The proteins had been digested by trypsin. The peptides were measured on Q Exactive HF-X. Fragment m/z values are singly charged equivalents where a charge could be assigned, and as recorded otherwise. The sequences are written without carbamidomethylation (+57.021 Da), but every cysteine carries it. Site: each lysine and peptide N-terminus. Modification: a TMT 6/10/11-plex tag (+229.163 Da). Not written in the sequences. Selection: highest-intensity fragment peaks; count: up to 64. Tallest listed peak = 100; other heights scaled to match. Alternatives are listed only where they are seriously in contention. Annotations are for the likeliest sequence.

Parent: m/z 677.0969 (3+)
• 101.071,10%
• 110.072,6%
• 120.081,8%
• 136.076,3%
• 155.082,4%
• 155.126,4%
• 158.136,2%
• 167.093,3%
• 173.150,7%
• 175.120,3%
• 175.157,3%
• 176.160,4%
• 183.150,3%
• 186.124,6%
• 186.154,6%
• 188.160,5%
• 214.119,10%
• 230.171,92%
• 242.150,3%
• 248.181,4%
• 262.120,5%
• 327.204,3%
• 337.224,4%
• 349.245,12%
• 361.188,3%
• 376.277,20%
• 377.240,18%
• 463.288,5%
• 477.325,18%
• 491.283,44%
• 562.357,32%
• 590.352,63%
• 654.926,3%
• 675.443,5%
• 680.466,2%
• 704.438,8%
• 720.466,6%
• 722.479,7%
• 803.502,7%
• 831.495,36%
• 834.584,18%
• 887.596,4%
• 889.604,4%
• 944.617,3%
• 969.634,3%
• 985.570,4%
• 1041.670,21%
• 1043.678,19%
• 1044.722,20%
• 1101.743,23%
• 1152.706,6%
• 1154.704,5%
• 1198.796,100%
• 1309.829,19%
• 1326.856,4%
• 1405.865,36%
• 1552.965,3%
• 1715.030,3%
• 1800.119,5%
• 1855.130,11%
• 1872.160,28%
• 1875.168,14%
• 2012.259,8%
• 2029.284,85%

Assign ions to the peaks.
immonium Q = 101.071, immonium F = 120.081, int PG = 155.082, int NV-CO = 186.124, int NV = 214.119, whole tag = 230.171, int IQ = 242.150, int NVI = 327.204, a_1+ = 349.245, y_1+ = 376.277, b_1+ = 377.240, a_2+ = 463.288, y_2+ = 477.325, b_2+ = 491.283, a_3+ = 562.357, b_3+ = 590.352, y_8-H2O++ = 654.926, int PGPIK = 722.479, a_5+ = 803.502, b_5+ = 831.495, y_3+ = 834.584, b_7+ = 985.570, y_5+ = 1044.722, y_6+ = 1101.743, y_7+ = 1198.796, y_8-NH3+ = 1309.829, y_8+ = 1326.856, b_10+ = 1552.965, precursor+ = 2029.284

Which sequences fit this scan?
FNVIQPGPIKTK (prob. 99%)